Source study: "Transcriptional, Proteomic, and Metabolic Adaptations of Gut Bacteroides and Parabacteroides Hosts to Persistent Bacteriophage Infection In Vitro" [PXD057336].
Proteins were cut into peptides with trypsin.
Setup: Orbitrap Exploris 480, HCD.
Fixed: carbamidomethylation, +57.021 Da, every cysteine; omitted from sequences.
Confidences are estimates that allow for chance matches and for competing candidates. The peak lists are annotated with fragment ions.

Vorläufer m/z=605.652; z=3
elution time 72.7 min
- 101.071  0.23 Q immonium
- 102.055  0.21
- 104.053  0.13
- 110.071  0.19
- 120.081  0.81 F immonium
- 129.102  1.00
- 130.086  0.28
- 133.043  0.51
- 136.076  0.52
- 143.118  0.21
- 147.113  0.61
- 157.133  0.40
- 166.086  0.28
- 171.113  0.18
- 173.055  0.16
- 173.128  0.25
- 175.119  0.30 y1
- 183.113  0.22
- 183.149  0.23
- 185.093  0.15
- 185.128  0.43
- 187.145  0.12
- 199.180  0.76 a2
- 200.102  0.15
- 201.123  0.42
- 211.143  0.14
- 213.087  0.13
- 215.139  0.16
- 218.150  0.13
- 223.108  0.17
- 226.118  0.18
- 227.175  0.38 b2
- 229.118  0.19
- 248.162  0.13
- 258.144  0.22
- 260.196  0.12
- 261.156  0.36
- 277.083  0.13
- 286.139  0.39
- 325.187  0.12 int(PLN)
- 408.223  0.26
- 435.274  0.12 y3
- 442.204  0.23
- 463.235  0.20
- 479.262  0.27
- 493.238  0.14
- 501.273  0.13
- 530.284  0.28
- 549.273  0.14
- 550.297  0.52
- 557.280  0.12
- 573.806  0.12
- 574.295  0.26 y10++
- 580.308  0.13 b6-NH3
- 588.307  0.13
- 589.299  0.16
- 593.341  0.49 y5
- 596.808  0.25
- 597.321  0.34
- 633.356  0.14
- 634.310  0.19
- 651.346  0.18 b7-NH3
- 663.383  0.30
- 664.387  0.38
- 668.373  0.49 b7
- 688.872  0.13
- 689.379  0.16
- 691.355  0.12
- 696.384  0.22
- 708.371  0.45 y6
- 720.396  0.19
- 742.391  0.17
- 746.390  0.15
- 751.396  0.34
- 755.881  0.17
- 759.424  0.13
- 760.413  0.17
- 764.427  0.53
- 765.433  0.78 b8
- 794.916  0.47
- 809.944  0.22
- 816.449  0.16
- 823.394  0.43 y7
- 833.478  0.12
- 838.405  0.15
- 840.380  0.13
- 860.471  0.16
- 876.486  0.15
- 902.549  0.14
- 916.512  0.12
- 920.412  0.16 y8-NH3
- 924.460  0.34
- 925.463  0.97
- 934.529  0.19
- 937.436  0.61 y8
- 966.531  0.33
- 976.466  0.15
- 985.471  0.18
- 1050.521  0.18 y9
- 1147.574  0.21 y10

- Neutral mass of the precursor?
  Result 1813.934 Da; calc: (m/z − 1.00728) × 3.

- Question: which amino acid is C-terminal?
  It is arginine (R).

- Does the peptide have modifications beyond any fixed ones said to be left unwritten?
  The answer is no.

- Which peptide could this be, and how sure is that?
  1) IIAQGNAPLNDDGTFIR [very strong, 99%]
Likely also present: NGLCTIAAFNK [z=2] - 147.11 y1; 261.16 y2; 408.22 y3; 479.26 y4; 550.30 y5; 663.38 y6; 764.43 y7; 924.46 y8